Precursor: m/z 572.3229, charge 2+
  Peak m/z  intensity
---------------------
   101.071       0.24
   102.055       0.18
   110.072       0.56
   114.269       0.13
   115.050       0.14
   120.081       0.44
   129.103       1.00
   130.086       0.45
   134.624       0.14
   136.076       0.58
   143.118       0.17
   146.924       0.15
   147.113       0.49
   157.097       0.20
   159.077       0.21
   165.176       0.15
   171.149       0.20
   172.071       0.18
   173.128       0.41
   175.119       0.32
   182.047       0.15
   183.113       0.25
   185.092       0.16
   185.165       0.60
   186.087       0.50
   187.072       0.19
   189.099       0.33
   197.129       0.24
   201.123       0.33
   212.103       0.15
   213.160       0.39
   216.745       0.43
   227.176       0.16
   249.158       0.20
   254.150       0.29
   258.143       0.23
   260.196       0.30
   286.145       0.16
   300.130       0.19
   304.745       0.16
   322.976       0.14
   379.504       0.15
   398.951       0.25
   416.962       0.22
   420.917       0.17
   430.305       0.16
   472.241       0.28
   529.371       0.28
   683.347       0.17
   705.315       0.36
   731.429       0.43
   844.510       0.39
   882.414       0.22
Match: GGGQLSDVGIIK, almost certain
Chemical formula: C49H86N14O17 | Error: +1.5 ppm | Explained intensity: 28% | Cleavages seen: 8 of 11 | Order taken from the database: S6-D7, G9-I10
Annotation: y1 147.113 | y2 260.196 | y4 430.305 | y5 529.371 | y7 731.429 | y8 844.510 | b2 115.050 | b3 172.071 | b4 300.130 | y1-H2O 129.103 | y1-NH3 130.086 | Imm-Q 101.071

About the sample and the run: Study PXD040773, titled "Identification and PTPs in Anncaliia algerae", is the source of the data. The biological source of the sample is Anncaliia algerae. Spores germinated 2 h at 20 °C; polar tubes sonicated and purified by centrifugation; proteins extracted (total SDS/DTT, SDS, or sequential SDS then DTT), trypsin digested; nano-LC C18, Q Exactive HF-X, data-dependent acquisition, Mascot search. Conditions of this sample: material: purified polar tubes from germinated spores; extract: total extract: 2.5% SDS with 100 mM DTT. Digestion: trypsin. Peptides were fragmented with HCD.